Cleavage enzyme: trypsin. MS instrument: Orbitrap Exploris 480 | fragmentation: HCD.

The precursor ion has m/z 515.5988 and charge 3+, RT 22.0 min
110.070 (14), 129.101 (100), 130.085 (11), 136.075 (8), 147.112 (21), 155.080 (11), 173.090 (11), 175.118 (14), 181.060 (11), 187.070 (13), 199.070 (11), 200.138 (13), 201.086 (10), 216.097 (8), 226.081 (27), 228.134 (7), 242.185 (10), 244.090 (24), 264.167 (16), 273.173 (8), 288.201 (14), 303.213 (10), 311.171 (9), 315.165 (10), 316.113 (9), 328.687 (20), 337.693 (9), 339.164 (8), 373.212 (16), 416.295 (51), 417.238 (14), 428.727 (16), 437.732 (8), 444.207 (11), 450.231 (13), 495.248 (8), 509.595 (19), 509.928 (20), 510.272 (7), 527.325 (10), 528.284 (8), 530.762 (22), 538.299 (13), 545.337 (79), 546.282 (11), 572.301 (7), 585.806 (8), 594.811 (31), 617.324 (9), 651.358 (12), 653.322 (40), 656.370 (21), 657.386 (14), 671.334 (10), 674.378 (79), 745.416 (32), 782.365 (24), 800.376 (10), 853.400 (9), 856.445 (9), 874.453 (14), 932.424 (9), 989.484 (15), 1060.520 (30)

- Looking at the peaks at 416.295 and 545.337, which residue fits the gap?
  The step is 129.042; glutamate (E) has residue mass 129.043 and matches it.

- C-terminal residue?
  Lysine, K.

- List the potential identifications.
  1. ENLKADEAEELRK (confidence 0.99)

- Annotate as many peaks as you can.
  147.112 y1+ | 303.213 y2+ | 416.295 y3+ | 545.337 y4+ | 273.173 y4++ | 674.378 y5+ | 337.693 y5++ | 745.416 y6+ | 373.212 y6++ | 874.453 y7+ | 437.732 y7++ | 989.484 y8+ | 495.248 y8++ | 1060.520 y9+ | 530.762 y9++ | 594.811 y10++ | 651.358 y11++ | 244.090 b2+ | 671.334 b6+ | 800.376 b7+ | 129.101 y1-H2O+ | 130.085 y1-NH3+ | 200.138 y3-NH3++ | 527.325 y4-H2O+ | 264.167 y4-H2O++ | 656.370 y5-H2O+ | 328.687 y5-H2O++ | 856.445 y7-H2O+ | 428.727 y7-H2O++ | 585.806 y10-H2O++ | 226.081 b2-H2O+ | 339.164 b3-H2O+ | 538.299 b5-H2O+ | 653.322 b6-H2O+ | 782.365 b7-H2O+ | 853.400 b8-H2O+ | 216.097 a2+ | 509.595 precursor-H2O+++ | 509.928 precursor-NH3+++ | 173.090 EA-CO internal | 187.070 AD internal | 201.086 EA internal | 228.134 NL internal | 242.185 LK internal | 315.165 KAD internal | 316.113 ADE internal | 444.207 KADE internal

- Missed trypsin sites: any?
  Yes: after K4 and R12 (2 in all).

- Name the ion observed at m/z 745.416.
  The ion y6+ gives the peak at m/z 745.416; it corresponds to the last 6 residues (AEELRK), charge 1+.

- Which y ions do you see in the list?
  y1, y2, y3, y4, y5, y6, y7, y8, y9, y10 and y11.

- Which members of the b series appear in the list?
  b2, b6 and b7.